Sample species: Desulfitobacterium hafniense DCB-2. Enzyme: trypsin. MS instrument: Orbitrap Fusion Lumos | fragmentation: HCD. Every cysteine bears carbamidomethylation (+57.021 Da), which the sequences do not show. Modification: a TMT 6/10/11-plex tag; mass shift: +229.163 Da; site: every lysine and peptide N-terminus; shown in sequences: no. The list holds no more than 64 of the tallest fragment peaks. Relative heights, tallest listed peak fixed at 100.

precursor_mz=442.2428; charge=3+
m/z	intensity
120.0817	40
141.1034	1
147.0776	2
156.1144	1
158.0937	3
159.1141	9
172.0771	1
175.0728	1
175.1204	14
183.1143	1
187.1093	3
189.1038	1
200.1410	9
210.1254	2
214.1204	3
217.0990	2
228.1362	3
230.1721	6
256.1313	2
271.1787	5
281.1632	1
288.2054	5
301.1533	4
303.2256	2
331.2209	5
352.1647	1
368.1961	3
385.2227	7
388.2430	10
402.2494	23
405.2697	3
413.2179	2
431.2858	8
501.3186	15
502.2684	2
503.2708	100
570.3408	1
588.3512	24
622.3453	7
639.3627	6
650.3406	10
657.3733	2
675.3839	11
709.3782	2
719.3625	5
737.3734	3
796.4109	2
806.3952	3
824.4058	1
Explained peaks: 175.1204 [y1 +R], 288.2054 [y2 +I], 402.2494 [y3 +N], 501.3186 [y4 +V], 588.3512 [y5 +S], 675.3839 [y6 +S], 331.2209 [b1 +T], 388.2430 [b2 +G], 503.2708 [b3 +D], 650.3406 [b4 +F], 737.3734 [b5 +S], 824.4058 [b6 +S], 158.0937 [y1-NH3], 271.1787 [y2-NH3], 385.2227 [y3-NH3], 570.3408 [y5-H2O], 657.3733 [y6-H2O], 719.3625 [b5-H2O], 806.3952 [b6-H2O], 303.2256 [a1], 622.3453 [a4], 709.3782 [a5], 796.4109 [a6], 147.0776 [SS-CO internal], 159.1141 [SV-CO internal], 175.0728 [SS internal], 187.1093 [SV internal], 200.1410 [NI-CO internal], 214.1204 [VN internal], 228.1362 [NI internal], 301.1533 [SVN internal], 120.0817 [immonium F], 230.1721 [tag ion]
Candidates, best first:
  TGDFSSVNIR | 0.99
Modifications: only the fixed ones
Chemical formula: C54[13C]4H94N15[15N]O19
Matched intensity: 90%
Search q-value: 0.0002
Source protein: Putative cell wall binding repeat 2-containing protein (Dhaf_4483, B8FWI6)
Protein positions: 712-721
Taxon: Desulfitobacterium hafniense
Residues whose order the peaks leave open: none